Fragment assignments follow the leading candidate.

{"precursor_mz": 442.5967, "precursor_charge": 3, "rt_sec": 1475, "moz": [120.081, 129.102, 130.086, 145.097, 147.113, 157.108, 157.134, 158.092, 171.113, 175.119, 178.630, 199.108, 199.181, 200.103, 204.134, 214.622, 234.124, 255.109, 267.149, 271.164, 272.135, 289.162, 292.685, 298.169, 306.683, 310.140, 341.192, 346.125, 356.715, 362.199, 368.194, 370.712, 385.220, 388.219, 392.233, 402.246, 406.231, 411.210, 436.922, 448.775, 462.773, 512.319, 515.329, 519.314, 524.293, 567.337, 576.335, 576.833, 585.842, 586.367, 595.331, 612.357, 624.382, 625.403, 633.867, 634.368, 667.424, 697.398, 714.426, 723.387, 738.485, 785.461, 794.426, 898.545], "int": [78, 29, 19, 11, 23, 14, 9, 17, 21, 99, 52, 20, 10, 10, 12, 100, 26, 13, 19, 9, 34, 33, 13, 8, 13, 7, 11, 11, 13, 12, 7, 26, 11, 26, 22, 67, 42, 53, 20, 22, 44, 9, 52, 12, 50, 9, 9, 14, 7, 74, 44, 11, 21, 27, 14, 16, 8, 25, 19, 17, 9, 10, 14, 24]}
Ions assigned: 175.119: y1 +R, 289.162: y2 +N, 402.246: y3 +I, 515.329: y4 +L, 586.367: y5 +A, 714.426: y6 +Q, 785.461: y7 +A, 898.545: y8 +L, 157.108: b2++ +RR, 214.622: b3++ +D, 271.164: b4++ +L, 612.357: b5 +A, 306.683: b5++, 370.712: b6++ +Q, 406.231: b7++ +A, 462.773: b8++ +L, 519.314: b9++ +I, 576.335: b10++ +N, 158.092: y1-NH3, 272.135: y2-NH3, 385.220: y3-NH3, 697.398: y6-NH3, 576.833: y10-NH3++, 411.210: b3-NH3, 524.293: b4-NH3, 595.331: b5-NH3, 298.169: b5-NH3++, 723.387: b6-NH3, 362.199: b6-NH3++, 794.426: b7-NH3, 436.922: p-NH3+++, 200.103: int(AQ)
Possible sequences:
- RRDLAQALINR - confident
Modified residues: none; Calculated mass: 1324.7688 Da; Error: -0.4 ppm; Matched intensity: 62%; Backbone bonds with an ion: 9 of 10; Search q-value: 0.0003; Organism: Homo sapiens

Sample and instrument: Sample from Homo sapiens. The sample: strain: HEK293T expressing RUNX1-Clu-Myc; genotype: overexpression of RUNX1-Clu-Myc; treatment: MG132 then Lanatoside C; dose: MG132 5 µM; time: MG132 1 h, then Lanatoside C 6 h. Protease for the digest: trypsin. Run on Orbitrap Fusion Lumos, fragmented with HCD.